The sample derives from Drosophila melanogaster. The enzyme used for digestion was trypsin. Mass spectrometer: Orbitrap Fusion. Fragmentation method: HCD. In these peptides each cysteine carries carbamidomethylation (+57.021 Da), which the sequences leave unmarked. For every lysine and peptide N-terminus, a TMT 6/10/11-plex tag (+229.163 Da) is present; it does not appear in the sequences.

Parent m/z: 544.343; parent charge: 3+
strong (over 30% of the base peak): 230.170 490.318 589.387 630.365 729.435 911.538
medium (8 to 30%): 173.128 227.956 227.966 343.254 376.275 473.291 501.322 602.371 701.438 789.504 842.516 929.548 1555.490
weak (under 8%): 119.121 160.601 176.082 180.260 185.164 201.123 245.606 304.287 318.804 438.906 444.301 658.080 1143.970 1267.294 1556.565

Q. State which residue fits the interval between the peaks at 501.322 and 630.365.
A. The residue mass of glutamate (E) is 129.043, which matches the gap of 129.043.

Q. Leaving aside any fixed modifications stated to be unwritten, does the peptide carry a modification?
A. No modification to report.

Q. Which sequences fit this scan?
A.
1. LTGEVLSIVNK 99%

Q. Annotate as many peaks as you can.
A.
b4	630.365
y2	490.318
y3	589.387
b5	729.435
b7-H2O	911.538
intact tag	230.170
y1	376.275
a4	602.371
b6	842.516
int(LS-CO)	173.128
b7	929.548
b1	343.254
b3	501.322
a5	701.438
y5	789.504
y2-NH3	473.291
int(LS)	201.123
b2	444.301